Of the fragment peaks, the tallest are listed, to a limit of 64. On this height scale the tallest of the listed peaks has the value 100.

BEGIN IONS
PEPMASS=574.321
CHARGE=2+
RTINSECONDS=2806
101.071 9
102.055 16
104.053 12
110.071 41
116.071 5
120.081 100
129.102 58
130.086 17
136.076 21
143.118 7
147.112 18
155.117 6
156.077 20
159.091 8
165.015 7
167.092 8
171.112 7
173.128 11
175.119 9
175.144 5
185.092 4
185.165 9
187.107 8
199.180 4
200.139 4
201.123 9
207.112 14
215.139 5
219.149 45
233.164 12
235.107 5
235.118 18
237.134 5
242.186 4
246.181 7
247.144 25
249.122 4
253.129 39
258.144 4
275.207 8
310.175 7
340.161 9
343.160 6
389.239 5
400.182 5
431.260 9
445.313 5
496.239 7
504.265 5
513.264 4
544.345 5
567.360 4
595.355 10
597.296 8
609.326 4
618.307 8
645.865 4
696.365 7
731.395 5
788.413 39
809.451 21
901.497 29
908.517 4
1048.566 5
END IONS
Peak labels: imm(E) 102.055 | imm(F) 120.081 | y1-18 129.102 | y1-17 130.086 | y1 147.112 | a2 219.149 | b2 247.144 | y2-18 258.144 | internal IND 343.160 | y3 389.239 | internal GIND 400.182 | y4 504.265 | y5 618.307 | y6 731.395 | y7 788.413 | y8 901.497 | y9 1048.566
Best candidate: VFIGINDLEK
Match probability: 99%
Modifications: none
Chemical formula: C53H86N12O16
Intensity explained: 47%
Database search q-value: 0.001
Protein's organism: Homo sapiens
Observed mass: 1146.627 Da
Order not fixed by the main ion series: L8-E9

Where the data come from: Organisms in this study: Homo sapiens and Mycobacterium tuberculosis H37Rv. The sample: material: exhaled breath condensate; extract: total protein, trypsin digest. Digested with trypsin. Spectra from Q Exactive HF-X.